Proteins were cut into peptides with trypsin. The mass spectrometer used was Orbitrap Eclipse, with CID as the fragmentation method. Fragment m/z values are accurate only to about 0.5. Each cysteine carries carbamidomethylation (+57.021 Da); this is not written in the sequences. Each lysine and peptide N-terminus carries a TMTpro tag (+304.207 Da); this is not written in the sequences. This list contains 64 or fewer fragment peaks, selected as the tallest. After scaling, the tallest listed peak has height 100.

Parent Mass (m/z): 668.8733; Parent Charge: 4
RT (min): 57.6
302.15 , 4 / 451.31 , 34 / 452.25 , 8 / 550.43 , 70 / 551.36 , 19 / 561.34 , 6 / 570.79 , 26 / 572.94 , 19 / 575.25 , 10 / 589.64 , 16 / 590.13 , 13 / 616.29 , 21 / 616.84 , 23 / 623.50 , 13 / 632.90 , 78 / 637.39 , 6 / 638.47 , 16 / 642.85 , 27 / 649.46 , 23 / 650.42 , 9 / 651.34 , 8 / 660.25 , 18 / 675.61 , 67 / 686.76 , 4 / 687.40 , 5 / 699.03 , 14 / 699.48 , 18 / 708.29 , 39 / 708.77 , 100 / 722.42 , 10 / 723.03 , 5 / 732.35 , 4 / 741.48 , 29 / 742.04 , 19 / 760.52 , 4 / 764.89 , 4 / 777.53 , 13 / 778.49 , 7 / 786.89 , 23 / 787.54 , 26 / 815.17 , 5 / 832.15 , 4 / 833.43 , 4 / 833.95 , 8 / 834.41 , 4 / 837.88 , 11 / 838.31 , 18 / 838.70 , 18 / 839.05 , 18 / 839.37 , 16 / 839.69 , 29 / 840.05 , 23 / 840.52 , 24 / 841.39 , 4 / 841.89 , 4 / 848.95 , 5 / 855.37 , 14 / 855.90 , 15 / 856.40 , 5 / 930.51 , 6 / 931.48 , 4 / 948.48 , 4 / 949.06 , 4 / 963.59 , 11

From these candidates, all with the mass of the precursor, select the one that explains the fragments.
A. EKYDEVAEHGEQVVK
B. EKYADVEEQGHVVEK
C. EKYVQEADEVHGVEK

Which one? A, EKYDEVAEHGEQVVK.

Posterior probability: 0.99
Annotation:
y1	451.31
y1+i	452.25
y2	550.43
y2+i	551.36
b4²⁺	572.94
b11³⁺	632.90
b5²⁺	637.39
y3	649.46
y3+i	650.42
b12³⁺	675.61
b13³⁺	708.77
b7²⁺	722.42
y4-NH3	760.52
y11²⁺	764.89
y4	777.53
y4+i	778.49
b8²⁺	786.89
b9²⁺	855.90
b11²⁺	948.48
y6	963.59